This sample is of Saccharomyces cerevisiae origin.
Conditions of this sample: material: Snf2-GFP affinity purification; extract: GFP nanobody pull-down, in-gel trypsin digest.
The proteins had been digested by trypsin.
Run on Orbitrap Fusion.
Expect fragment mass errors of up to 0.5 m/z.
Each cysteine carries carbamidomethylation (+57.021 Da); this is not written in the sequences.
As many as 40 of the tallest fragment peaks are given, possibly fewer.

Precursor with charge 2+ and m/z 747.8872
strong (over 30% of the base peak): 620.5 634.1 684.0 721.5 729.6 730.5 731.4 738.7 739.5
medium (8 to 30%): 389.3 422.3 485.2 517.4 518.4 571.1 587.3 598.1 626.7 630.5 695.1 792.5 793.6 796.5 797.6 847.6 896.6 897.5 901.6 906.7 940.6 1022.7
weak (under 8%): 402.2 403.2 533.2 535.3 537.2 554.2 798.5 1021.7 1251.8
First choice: ENTEDLYIKIEK 99%
Mods: none; Elemental formula: C66H107N15O24; Precursor mass error: -1.0 ppm; Share of listed intensity explained: 19%; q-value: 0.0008; Protein match: Homoisocitrate dehydrogenase, mitochondrial (LYS12, P40495); Protein positions: 144-155; Precursor neutral mass: 1493.760 Da
Interpreted peaks: 738.7 is p-H2O++, 793.6 is y(6)+, 630.5 is y(5)+, 626.7 is y(10)++, 906.7 is y(7)+, 571.1 is b(5)-H2O+, 847.6 is b(7)-H2O+, 517.4 is y(4)+, 389.3 is y(3)+, 1021.7 is y(8)+, 1251.8 is y(10)+